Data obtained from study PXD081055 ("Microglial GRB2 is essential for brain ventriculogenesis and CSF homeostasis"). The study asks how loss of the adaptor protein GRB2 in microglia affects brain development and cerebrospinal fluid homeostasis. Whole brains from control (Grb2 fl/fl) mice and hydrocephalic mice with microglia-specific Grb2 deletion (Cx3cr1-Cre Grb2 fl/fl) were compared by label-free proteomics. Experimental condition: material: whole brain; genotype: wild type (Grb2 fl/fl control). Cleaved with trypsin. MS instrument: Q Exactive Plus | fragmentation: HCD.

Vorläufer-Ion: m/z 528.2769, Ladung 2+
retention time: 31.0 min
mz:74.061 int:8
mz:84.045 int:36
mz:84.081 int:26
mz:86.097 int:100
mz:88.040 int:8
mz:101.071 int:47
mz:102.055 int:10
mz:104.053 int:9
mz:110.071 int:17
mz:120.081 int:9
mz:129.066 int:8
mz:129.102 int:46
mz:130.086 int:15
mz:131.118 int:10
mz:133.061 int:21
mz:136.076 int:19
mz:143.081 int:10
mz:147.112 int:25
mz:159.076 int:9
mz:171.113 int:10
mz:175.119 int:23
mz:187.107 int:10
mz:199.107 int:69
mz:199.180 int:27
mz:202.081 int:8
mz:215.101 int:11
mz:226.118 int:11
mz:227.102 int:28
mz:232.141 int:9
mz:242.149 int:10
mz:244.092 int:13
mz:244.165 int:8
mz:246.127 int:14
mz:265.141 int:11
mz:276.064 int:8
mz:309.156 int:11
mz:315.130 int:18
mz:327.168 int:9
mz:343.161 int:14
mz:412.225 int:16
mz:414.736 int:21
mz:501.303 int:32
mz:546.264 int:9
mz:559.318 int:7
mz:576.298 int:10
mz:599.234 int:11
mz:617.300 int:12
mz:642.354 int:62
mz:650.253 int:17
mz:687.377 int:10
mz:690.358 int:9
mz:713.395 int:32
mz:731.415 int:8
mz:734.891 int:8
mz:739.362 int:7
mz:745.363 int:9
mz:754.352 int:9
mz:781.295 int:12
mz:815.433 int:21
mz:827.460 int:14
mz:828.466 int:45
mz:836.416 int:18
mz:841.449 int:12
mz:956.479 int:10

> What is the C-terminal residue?
It is arginine (R).

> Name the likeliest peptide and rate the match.
VDQALPQER (prob. 99%)

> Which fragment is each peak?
[(175.12, "y1"), (265.14, "y4^2+"), (642.35, "y5"), (713.40, "y6"), (841.45, "y7"), (956.48, "y8"), (215.10, "b2"), (343.16, "b3"), (412.23, "y7-H2O^2+"), (187.11, "a2"), (315.13, "internal DQA"), (84.05, "imm(E-H2O)"), (86.10, "imm(L/I)"), (88.04, "imm(D)"), (101.07, "imm(Q)"), (102.06, "imm(E)")]

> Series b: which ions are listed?
b2 and b3.

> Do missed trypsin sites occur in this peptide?
None present.